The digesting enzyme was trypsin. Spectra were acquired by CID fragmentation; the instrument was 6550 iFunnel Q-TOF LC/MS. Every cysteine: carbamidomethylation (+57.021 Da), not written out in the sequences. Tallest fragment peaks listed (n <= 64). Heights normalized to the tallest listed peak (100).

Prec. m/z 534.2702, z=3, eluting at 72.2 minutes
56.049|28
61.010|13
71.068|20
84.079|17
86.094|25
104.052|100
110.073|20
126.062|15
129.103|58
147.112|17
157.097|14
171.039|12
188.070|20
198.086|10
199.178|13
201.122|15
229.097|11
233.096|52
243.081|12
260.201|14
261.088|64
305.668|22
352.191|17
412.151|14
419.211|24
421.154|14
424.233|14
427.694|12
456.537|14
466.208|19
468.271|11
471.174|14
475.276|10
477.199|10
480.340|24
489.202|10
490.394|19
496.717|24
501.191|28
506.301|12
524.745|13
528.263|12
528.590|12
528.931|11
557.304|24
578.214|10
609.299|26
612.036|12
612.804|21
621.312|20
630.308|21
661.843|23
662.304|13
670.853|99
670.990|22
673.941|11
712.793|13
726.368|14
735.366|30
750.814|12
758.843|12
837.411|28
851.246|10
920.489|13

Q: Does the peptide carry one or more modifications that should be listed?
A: No reportable modification.

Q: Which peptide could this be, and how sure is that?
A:
1. MEVEFKPMSFDIK | 90%

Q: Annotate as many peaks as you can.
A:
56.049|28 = ?
61.010|13 = ?
71.068|20 = ?
84.079|17 = immonium K-NH3
86.094|25 = immonium L/I
104.052|100 = immonium M
110.073|20 = ?
126.062|15 = ?
129.103|58 = y1-H2O
147.112|17 = y1
157.097|14 = ?
171.039|12 = ?
188.070|20 = ?
198.086|10 = ?
199.178|13 = ?
201.122|15 = ?
229.097|11 = PM internal
233.096|52 = a2
243.081|12 = b2-H2O
260.201|14 = ?
261.088|64 = b2
305.668|22 = ?
352.191|17 = ?
412.151|14 = ?
419.211|24 = y7²⁺
421.154|14 = ?
424.233|14 = ?
427.694|12 = ?
456.537|14 = ?
466.208|19 = ?
468.271|11 = ?
471.174|14 = ?
475.276|10 = ?
477.199|10 = ?
480.340|24 = ?
489.202|10 = b4
490.394|19 = ?
496.717|24 = ?
501.191|28 = ?
506.301|12 = ?
524.745|13 = ?
528.263|12 = precursor-H2O³⁺
528.590|12 = precursor-NH3³⁺
528.931|11 = ?
557.304|24 = ?
578.214|10 = ?
609.299|26 = ?
612.036|12 = ?
612.804|21 = y10-NH3²⁺
621.312|20 = y10²⁺
630.308|21 = ?
661.843|23 = y11-H2O²⁺
662.304|13 = ?
670.853|99 = y11²⁺
670.990|22 = ?
673.941|11 = ?
712.793|13 = ?
726.368|14 = y12-H2O²⁺
735.366|30 = y12²⁺
750.814|12 = ?
758.843|12 = ?
837.411|28 = y7
851.246|10 = ?
920.489|13 = ?

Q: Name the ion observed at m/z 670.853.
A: mz=670.853; ion=y11²⁺; description=the last 11 residues (VEFKPMSFDIK), charge 2+